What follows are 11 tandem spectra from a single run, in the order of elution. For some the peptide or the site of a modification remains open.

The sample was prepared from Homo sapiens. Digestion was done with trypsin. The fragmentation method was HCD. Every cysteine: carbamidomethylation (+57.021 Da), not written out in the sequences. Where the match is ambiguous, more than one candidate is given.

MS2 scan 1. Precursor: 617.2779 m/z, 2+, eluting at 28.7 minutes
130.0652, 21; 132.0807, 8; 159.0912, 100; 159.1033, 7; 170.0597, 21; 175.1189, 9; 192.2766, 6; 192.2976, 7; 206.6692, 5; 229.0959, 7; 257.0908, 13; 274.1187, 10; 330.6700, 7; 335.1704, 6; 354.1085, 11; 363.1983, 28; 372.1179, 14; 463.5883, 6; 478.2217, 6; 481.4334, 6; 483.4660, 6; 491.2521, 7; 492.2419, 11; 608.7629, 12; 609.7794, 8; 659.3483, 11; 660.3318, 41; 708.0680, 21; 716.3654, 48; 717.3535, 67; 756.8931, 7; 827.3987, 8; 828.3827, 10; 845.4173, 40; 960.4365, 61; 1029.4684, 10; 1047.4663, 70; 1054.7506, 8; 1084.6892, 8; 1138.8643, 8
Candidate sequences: {"WSDQGPAQ[Deamidated]TSR": "very high"}
Elemental formula: C51H76N16O20
Matched intensity: 64%
Backbone bonds with an ion: 8 of 10
Species: Homo sapiens
Assignments: 159.0912: imm. W, 175.1189: y1+, 274.1187: b2+, 330.6700: y6++, 363.1983: y3+, 492.2419: y4+, 608.7629: precursor-NH3++, 660.3318: y6+, 717.3535: y7+, 827.3987: y8-H2O+, 828.3827: y8-NH3+, 845.4173: y8+, 960.4365: y9+, 1029.4684: y10-H2O+, 1047.4663: y10+

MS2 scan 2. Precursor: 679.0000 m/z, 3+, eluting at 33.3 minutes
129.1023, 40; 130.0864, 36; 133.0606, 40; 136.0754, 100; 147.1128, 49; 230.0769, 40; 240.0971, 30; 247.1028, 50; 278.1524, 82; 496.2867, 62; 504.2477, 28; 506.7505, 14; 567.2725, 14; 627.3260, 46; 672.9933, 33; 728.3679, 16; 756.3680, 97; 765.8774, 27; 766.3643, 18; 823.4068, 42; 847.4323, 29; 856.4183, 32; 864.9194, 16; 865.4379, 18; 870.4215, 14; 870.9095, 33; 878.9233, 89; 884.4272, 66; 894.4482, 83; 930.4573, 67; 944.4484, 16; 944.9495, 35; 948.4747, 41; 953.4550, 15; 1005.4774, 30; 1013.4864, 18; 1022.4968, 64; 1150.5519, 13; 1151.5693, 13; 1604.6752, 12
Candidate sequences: {"RPLEMEQQQAYRPEMK via the M+1 peak": "high"}
Elemental formula: C86H140N26O27S2
Matched intensity: 67%
Backbone bonds with an ion: 10 of 15
Species: Homo sapiens
Assignments: 129.1023: y1-H2O+, 130.0864: y1-NH3+, 136.0754: imm. Y, 147.1128: y1+, 278.1524: y2+, 496.2867: b4+, 504.2477: y4+, 506.7505: b8++, 567.2725: y9-NH3++, 627.3260: b5+, 672.9933: precursor-NH3+++, 756.3680: b6+, 765.8774: b12++, 823.4068: y6+, 878.9233: b14++, 884.4272: b7+, 894.4482: y7+, 944.4484: b15++, 944.9495: b15++ isotope, 1005.4774: y8-NH3+, 1022.4968: y8+

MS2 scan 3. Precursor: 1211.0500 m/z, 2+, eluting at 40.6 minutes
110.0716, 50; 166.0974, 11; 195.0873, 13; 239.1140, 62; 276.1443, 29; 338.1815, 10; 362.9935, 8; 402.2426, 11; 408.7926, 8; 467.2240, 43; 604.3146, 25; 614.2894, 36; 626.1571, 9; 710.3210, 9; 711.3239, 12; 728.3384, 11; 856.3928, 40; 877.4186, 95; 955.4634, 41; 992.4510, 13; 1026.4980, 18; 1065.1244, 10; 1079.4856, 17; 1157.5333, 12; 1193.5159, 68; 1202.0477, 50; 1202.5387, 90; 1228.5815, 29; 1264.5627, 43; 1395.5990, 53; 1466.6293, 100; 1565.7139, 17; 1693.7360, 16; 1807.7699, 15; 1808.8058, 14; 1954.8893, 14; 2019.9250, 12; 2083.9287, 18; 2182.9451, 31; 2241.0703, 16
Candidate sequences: {"HTVEFNQVAMANSDGSEAMLNR": "very high"}
Elemental formula: C99H157N31O36S2
Matched intensity: 87%
Backbone bonds with an ion: 15 of 21
Species: Homo sapiens
Assignments: 110.0716: imm. H, 239.1140: b2+, 338.1815: b3+, 402.2426: y3+, 467.2240: b4+, 604.3146: y5+, 614.2894: b5+, 710.3210: b6-H2O+, 728.3384: b6+, 856.3928: b7+, 877.4186: y8+, 955.4634: b8+, 992.4510: y9+, 1026.4980: b9+, 1079.4856: y10+, 1157.5333: b10+, 1193.5159: y11+, 1202.0477: precursor-H2O++, 1202.5387: precursor-NH3++, 1228.5815: b11+, 1264.5627: y12+, 1395.5990: y13+, 1466.6293: y14+, 1565.7139: y15+, 1693.7360: y16+, 1954.8893: y18+, 2083.9287: y19+, 2182.9451: y20+

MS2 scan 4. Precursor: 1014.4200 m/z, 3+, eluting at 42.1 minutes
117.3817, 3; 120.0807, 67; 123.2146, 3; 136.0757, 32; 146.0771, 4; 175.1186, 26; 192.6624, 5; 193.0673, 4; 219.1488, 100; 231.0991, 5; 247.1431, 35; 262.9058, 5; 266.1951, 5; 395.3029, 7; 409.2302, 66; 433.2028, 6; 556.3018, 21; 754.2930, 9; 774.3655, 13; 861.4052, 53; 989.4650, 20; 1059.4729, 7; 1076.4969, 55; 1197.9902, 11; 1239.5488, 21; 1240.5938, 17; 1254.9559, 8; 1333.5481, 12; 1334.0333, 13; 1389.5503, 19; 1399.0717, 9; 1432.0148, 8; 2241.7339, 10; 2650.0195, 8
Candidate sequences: {"FVEGVDSDYHDEN[Deamidated]MYYSQSSMFPHR": "low", "FVEGVDSDYHDENMYYSQSSMFPHR via the M+1 peak": "low"}
Deamidation and a 13C precursor both add about 1 Da.
Species: Homo sapiens
Assignments, taking the likeliest candidate: 120.0807: imm. F, 136.0757: imm. Y, 175.1186: y1+, 219.1488: a2+, 247.1431: b2+, 409.2302: y3+, 433.2028: b4+, 556.3018: y4+, 774.3655: y6+, 861.4052: y7+, 989.4650: y8+, 1059.4729: y9-NH3+, 1076.4969: y9+, 1197.9902: y19++, 1239.5488: y10+, 1333.5481: y22++, 1389.5503: y23-NH3++

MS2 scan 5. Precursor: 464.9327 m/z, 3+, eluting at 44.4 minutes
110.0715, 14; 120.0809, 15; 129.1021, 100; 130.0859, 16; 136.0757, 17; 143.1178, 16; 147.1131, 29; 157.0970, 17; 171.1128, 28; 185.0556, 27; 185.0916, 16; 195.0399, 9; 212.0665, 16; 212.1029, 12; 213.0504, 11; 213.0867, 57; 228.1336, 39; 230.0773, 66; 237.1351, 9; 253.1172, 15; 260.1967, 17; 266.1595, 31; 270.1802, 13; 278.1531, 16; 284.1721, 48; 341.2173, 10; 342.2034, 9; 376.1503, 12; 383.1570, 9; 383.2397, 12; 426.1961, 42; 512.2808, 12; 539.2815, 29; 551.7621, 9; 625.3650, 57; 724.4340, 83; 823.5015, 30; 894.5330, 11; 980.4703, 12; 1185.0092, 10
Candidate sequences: {"DNIGVAVVLEVHK": "very high"}
Elemental formula: C62H105N17O19
Matched intensity: 69%
Backbone bonds with an ion: 9 of 12
Species: Homo sapiens
Assignments: 110.0715: imm. H, 129.1021: y1-H2O+, 130.0859: y1-NH3+, 143.1178: IG-CO internal, 147.1131: y1+, 157.0970: GV internal, 171.1128: IG internal, 212.0665: b2-H2O+, 213.0504: b2-NH3+, 228.1336: NI internal, 230.0773: b2+, 237.1351: VH internal, 266.1595: y2-H2O+, 270.1802: IGV internal, 284.1721: y2+, 341.2173: IGVA internal, 342.2034: VLE internal, 383.1570: b4-NH3+, 383.2397: y3+, 512.2808: y4+, 625.3650: y5+, 724.4340: y6+, 823.5015: y7+, 894.5330: y8+

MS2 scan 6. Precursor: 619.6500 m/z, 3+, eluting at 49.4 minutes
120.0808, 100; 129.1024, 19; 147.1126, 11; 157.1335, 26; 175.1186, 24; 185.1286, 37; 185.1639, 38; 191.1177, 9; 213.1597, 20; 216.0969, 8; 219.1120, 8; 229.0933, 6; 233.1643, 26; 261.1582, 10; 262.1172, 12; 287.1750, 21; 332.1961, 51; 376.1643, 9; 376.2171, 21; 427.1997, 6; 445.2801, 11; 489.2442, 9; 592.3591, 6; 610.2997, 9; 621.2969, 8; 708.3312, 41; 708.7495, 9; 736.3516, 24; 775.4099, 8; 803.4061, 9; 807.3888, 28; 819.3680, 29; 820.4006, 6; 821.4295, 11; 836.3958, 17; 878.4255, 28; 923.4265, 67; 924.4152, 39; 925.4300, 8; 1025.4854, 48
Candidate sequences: {"IAFIFNNLSQSNMTQK via the M+1 peak": "high"}
Elemental formula: C82H130N22O25S
Matched intensity: 62%
Backbone bonds with an ion: 10 of 15
Species: Homo sapiens
Assignments: 120.0808: imm. F, 129.1024: y1-H2O+, 147.1126: y1+, 157.1335: a2+, 185.1286: b2+, 191.1177: AF-CO internal, 216.0969: SQ internal, 219.1120: AF internal, 229.0933: NN internal, 233.1643: FI-CO internal, 261.1582: FI internal, 262.1172: FN internal, 332.1961: b3+, 376.2171: y3+, 445.2801: b4+, 489.2442: y4-H2O+, 592.3591: b5+, 621.2969: y5+, 708.3312: y6+, 803.4061: b7-NH3+, 819.3680: y7-NH3+, 836.3958: y7+, 923.4265: y8+

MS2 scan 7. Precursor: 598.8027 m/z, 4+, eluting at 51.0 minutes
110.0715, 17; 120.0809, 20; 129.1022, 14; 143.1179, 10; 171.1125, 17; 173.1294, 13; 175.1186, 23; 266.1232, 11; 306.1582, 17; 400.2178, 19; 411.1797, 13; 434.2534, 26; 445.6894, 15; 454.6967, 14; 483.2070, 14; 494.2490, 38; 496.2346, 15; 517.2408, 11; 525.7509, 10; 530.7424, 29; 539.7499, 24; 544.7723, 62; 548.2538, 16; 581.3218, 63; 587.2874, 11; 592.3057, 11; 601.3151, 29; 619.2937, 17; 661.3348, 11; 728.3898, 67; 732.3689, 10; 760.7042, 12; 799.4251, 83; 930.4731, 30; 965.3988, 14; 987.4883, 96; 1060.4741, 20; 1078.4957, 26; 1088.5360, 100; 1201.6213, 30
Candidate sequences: {"IGPQHQAGSDSLLTGMAFFKMR": "very high"}
Elemental formula: C105H166N30O30S2
Matched intensity: 87%
Backbone bonds with an ion: 15 of 21
Species: Homo sapiens
Assignments: 110.0715: imm. H, 120.0809: imm. F, 143.1179: a2+, 171.1125: b2+, 175.1186: y1+, 266.1232: QH internal, 306.1582: y2+, 400.2178: y6++, 434.2534: y3+, 494.2490: y8++, 496.2346: b10++, 530.7424: b11-H2O++, 539.7499: b11++, 544.7723: y9++, 581.3218: y4+, 587.2874: b12-H2O++, 592.3057: y10-H2O++, 601.3151: y10++, 619.2937: PQHQAG internal, 661.3348: b6+, 728.3898: y5+, 732.3689: b7+, 799.4251: y6+, 930.4731: y7+, 987.4883: y8+, 1060.4741: b11-H2O+, 1078.4957: b11+, 1088.5360: y9+, 1201.6213: y10+

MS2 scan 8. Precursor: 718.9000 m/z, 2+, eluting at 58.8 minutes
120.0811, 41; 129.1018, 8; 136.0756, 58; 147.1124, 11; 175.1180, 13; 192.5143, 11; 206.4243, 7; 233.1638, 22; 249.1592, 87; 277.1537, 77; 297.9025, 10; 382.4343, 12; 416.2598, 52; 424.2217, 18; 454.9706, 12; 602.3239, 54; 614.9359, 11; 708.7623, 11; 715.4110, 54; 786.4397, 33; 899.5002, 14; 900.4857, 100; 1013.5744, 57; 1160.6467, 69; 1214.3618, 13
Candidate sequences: {"YLFLNAIAN[Deamidated]QLR": "high", "YLFLNAIANQ[Deamidated]LR": "very low"}
Too few site-determining ions to place the modification firmly.
Elemental formula: C67H105N17O18
Matched intensity: 83%
Backbone bonds with an ion: 8 of 11
Species: Homo sapiens
Assignments, taking the likeliest candidate: 120.0811: imm. F, 136.0756: imm. Y, 175.1180: y1+, 249.1592: a2+, 277.1537: b2+, 416.2598: y3+, 424.2217: b3+, 602.3239: y5+, 715.4110: y6+, 786.4397: y7+, 900.4857: y8+, 1013.5744: y9+, 1160.6467: y10+

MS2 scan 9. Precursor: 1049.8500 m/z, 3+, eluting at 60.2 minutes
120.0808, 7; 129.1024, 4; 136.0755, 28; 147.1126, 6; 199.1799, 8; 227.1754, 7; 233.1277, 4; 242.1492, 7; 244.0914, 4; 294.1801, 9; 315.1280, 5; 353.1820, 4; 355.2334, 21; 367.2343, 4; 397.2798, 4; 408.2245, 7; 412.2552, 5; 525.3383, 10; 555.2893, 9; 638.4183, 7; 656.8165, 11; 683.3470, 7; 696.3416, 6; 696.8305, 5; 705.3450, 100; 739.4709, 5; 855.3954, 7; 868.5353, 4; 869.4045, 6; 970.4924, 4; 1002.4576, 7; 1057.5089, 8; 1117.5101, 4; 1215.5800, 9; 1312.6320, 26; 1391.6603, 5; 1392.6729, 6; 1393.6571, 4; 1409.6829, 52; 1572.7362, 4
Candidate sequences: {"IIQLGLTFMNEQGEYPPGTSTWQFNFK via the M+1 peak": "high"}
Elemental formula: C146H212N34O42S
Matched intensity: 90%
Backbone bonds with an ion: 15 of 26
Species: Homo sapiens
Assignments: 120.0808: imm. F, 129.1024: y1-H2O+, 136.0755: imm. Y, 147.1126: y1+, 199.1799: a2+, 227.1754: b2+, 242.1492: IQ internal, 244.0914: NE internal, 294.1801: y2+, 315.1280: EQG internal, 353.1820: PPGT internal, 355.2334: b3+, 408.2245: y3+, 412.2552: IQLG internal, 525.3383: b5+, 555.2893: y4+, 638.4183: b6+, 656.8165: y11++, 683.3470: y5+, 696.3416: y12-H2O++, 696.8305: y12-NH3++, 705.3450: y12++, 739.4709: b7+, 868.5353: b8-H2O+, 1057.5089: y8+, 1215.5800: y10+, 1312.6320: y11+, 1391.6603: y12-H2O+, 1392.6729: y12-H2O+ isotope, 1409.6829: y12+, 1572.7362: y13+

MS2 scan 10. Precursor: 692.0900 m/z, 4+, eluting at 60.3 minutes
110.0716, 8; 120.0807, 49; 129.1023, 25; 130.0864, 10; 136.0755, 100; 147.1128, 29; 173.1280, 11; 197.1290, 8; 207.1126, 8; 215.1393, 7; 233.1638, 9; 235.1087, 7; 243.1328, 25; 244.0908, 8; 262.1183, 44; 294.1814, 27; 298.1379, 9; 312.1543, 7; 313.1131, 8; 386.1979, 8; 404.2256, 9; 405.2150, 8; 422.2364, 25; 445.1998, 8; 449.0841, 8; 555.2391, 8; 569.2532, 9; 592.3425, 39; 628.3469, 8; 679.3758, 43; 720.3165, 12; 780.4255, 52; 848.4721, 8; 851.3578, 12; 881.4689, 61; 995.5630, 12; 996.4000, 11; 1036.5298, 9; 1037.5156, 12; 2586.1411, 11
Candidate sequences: {"FNLTEDMYAQDSIELLTTSGIQFK via the M+1 peak": "high"}
Elemental formula: C123H190N28O42S
Matched intensity: 80%
Backbone bonds with an ion: 10 of 23
Species: Homo sapiens
Assignments: 120.0807: imm. F, 129.1023: y1-H2O+, 130.0864: y1-NH3+, 136.0755: imm. Y, 147.1128: y1+, 197.1290: LT-H2O internal, 207.1126: YA-CO internal, 215.1393: LT internal, 235.1087: YA internal, 243.1328: IE internal, 244.0908: QD internal, 262.1183: b2+, 294.1814: y2+, 404.2256: y3-H2O+, 405.2150: y3-NH3+, 422.2364: y3+, 592.3425: y5+, 679.3758: y6+, 720.3165: b6+, 780.4255: y7+, 851.3578: b7+, 881.4689: y8+, 996.4000: b8-H2O+

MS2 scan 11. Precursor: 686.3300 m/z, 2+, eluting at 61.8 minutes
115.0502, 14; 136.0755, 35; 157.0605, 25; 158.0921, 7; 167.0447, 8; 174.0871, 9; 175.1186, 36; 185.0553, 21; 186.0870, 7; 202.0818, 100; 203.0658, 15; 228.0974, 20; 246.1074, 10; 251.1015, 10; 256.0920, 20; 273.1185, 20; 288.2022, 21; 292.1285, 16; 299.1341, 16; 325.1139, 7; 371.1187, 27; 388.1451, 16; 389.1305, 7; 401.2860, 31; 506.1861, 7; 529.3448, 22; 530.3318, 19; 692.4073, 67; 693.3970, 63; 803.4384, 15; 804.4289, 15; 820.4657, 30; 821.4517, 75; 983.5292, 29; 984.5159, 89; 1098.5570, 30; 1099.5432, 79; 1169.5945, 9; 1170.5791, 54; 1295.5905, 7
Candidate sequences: {"SNADYQ[Deamidated]YQLLR": "low", "SNADYQYQ[Deamidated]LLR": "low"}
Too few site-determining ions to place the modification firmly.
Species: Homo sapiens
Assignments, taking the likeliest candidate: 136.0755: imm. Y, 158.0921: y1-NH3+, 174.0871: a2+, 175.1186: y1+, 185.0553: b2-NH3+, 186.0870: NA internal, 202.0818: b2+, 256.0920: b3-NH3+, 273.1185: b3+, 288.2022: y2+, 292.1285: YQ internal, 371.1187: b4-NH3+, 388.1451: b4+, 401.2860: y3+, 529.3448: y4+, 692.4073: y5+, 804.4289: y6-NH3+, 821.4517: y6+, 984.5159: y7+, 1099.5432: y8+, 1170.5791: y9+